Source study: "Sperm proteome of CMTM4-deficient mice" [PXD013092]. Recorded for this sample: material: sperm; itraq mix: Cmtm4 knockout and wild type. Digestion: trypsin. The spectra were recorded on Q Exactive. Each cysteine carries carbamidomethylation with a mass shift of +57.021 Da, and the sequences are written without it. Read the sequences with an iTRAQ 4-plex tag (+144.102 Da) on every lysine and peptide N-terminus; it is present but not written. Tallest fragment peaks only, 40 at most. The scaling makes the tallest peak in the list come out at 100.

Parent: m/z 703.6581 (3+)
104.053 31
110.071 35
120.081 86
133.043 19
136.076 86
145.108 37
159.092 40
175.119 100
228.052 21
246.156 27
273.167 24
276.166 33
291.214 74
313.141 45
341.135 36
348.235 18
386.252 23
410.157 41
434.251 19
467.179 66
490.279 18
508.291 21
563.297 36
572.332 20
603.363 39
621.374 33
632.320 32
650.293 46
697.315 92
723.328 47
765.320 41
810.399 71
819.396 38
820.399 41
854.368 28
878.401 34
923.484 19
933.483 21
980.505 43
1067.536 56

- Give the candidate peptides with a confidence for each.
  AAFECMYTLLDSCLDR - 99%

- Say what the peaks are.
  175.119 y1
136.076 imm Y
120.081 imm F
723.328 b5
650.293 y5
765.320 y6
145.108 whole tag
563.297 b4
878.401 y7
104.053 imm M
854.368 b6
133.043 imm C(cam)
434.251 b3

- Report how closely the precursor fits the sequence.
  That is an error of +1.2 ppm, since the calculated m/z is 703.6572.

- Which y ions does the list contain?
  y1, y5, y6 and y7.